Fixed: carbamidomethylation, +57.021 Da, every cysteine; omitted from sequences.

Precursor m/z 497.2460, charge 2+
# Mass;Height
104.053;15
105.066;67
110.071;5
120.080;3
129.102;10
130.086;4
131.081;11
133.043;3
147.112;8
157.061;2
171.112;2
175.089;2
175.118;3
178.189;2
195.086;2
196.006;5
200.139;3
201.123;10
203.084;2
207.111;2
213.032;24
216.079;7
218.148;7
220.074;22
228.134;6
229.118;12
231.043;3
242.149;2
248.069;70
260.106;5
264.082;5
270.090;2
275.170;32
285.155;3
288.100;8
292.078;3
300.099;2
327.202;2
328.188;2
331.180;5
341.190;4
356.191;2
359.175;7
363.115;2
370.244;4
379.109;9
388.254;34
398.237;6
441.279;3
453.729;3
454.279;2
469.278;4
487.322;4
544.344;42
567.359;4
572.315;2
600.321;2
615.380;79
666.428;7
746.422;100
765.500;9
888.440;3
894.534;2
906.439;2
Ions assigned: 147.112 [y1 +K]; 218.148 [y2 +A]; 275.170 [y3 +G]; 388.254 [y4 +L]; 487.322 [y5 +V]; 544.344 [y6 +G]; 615.380 [y7 +A]; 746.422 [y8 +M]; 453.729 [y9++ +C]; 248.069 [b2 +SC]; 379.109 [b3 +M]; 129.102 [y1-H2O]; 130.086 [y1-NH3]; 200.139 [y2-H2O]; 201.123 [y2-NH3]; 370.244 [y4-H2O]; 220.074 [a2]; 171.112 [int(LG)]; 175.089 [int(MA-CO)]; 203.084 [int(MA)]; 228.134 [int(AGV)]; 242.149 [int(LGA)]; 260.106 [int(MAG)]; 264.082 [int(CM-CO)]; 292.078 [int(CM)]; 327.202 [int(GVLG)]; 359.175 [int(MAGV)]; 363.115 [int(CMA)]; 104.053 [Imm-M]; 133.043 [Imm-C(cam)]
Possible identities:
1. SCMAGVLGAK [0.99]
Modifications: only the fixed ones | Elemental formula: C40H72N12O13S2 | Error: -0.9 ppm | Explained intensity: 69% | Cleavages seen: 9 of 9 | Measured neutral mass: 992.477 Da | Order not fixed by the main ion series: none
Probably mixed in: VEVVLLHGK/2 at m/z 497.31, with 229.118 [b2]; 328.188 [b3]; 341.190 [y3]; 454.279 [y4]; 567.359 [y5]; 666.428 [y6]; 765.500 [y7]; 894.534 [y8]

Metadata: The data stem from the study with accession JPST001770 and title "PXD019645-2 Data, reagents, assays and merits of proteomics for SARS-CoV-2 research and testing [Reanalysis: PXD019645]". Digestion enzyme: trypsin. Acquisition instrument: Orbitrap Fusion Lumos.